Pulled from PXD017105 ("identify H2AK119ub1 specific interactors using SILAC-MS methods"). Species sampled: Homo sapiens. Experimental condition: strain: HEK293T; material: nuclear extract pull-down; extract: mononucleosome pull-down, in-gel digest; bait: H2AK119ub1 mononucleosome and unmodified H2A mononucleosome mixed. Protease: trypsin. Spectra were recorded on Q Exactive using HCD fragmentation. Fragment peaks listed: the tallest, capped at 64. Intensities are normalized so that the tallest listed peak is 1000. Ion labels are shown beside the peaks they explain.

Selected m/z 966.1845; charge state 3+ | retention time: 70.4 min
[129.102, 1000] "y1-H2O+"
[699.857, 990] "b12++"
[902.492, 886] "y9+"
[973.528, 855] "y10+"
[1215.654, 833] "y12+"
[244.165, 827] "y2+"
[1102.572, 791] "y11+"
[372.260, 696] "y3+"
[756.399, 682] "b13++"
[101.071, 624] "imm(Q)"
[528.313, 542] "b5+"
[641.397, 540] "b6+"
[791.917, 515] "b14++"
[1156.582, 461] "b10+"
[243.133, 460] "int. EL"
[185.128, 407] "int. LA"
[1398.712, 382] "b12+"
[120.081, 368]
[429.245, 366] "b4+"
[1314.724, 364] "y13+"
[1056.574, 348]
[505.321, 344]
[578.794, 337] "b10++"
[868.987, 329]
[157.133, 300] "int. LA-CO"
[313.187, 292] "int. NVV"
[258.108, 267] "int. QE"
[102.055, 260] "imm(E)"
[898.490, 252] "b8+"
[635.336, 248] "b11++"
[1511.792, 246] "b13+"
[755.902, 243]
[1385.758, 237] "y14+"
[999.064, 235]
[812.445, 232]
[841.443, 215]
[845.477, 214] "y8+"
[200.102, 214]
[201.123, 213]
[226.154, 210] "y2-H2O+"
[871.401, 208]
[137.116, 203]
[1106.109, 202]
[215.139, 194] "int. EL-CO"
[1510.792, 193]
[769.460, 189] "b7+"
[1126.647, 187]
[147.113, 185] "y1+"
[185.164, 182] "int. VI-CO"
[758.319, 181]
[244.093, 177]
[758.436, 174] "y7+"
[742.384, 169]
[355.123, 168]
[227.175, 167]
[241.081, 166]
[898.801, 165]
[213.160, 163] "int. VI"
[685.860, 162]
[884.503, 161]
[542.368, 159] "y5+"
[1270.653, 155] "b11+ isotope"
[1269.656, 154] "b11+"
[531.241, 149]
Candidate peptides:
1) KSNVVIQEEELELAVLEAGSSEAVKPK (0.99)
Formula: C126H214N32O45; Intensity explained: 76%; Protein match: ATPase family AAA domain-containing protein 5 (ATAD5, Q96QE3); Location: 368-394; Protein's organism: Homo sapiens; Measured neutral mass: 2895.532 Da